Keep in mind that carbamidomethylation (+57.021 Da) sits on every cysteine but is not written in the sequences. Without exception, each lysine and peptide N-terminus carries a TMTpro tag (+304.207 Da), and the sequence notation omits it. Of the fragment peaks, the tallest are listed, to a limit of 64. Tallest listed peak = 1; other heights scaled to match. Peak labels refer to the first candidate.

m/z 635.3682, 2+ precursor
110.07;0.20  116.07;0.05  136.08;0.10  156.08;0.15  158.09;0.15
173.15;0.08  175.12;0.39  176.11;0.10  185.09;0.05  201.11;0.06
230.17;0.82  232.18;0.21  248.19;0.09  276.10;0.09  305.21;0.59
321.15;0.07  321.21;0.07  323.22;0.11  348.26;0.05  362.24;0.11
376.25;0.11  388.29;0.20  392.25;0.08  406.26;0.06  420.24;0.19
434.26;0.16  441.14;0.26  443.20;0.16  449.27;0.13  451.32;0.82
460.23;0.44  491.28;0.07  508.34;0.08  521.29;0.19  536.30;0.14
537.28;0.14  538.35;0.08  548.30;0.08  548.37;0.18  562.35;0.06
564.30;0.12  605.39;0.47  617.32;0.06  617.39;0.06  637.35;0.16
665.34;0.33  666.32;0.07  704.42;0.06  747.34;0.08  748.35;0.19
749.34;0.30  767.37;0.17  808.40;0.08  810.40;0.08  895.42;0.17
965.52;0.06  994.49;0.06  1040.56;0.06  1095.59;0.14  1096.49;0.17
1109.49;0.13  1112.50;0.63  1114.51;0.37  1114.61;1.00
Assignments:
whole tag: 305.21
b1: 362.24
b2: 449.27
y1: 451.32
y2: 508.34
b3: 536.30
y3: 605.39
a4: 637.35
b4: 665.34
Assignment: GSSEPGK
Reliability: 0.98
Alternative assignments: n/a
Molecular formula: C42[13C]14H94N10[15N]4O18; Calculated monoisotopic mass: 1268.7222 Da; Precursor error: -0.2 ppm; Intensity explained: 23%; Backbone bonds with an ion: 6 of 6; Protein: Transcription factor Sp4 (Sp4, Q62445); Position in protein: 635-641; Precursor neutral mass: 1268.722 Da

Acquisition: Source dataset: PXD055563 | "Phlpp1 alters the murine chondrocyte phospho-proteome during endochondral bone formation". The biological source of the sample is Mus musculus. Proteolysis was carried out with trypsin. MS used: Orbitrap Fusion Lumos.